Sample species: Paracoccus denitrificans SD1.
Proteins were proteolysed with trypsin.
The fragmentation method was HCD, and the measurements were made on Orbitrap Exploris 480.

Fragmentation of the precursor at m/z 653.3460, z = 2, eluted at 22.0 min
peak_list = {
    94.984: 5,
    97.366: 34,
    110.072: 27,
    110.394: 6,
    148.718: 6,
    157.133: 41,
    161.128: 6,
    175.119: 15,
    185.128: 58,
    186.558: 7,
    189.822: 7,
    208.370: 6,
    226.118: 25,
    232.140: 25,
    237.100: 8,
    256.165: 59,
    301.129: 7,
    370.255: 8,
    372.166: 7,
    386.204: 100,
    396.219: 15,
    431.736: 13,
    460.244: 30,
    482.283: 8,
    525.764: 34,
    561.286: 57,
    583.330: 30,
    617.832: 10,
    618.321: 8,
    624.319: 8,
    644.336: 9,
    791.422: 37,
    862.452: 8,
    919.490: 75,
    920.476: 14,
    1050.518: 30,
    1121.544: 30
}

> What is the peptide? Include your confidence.
ALAMGAHATHIGR - 99%

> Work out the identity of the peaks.
175.119 [y1 +R], 232.140 [y2 +G], 482.283 [y4 +HI], 583.330 [y5 +T], 791.422 [y7 +HA], 396.219 [y7^2], 862.452 [y8 +A], 431.736 [y8^2], 919.490 [y9 +G], 460.244 [y9^2], 1050.518 [y10 +M], 525.764 [y10^2], 1121.544 [y11 +A], 561.286 [y11^2], 617.832 [y12^2 +L], 185.128 [b2 +AL], 256.165 [b3 +A], 157.133 [a2], 644.336 [precursor-H2O^2], 110.072 [imm H]

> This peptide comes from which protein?
L-lactate dehydrogenase (Cytochrome) (Pden_4075, A1B9E7), residues 319 to 331.

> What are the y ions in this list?
y1, y2, y4, y5, y7, y8, y9, y10, y11 and y12.

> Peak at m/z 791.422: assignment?
The signal at m/z 791.422 corresponds to y7, namely the last 7 residues (HATHIGR), charge 1+.

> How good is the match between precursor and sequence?
Calculated m/z 653.3459 implies an error of +0.2 ppm.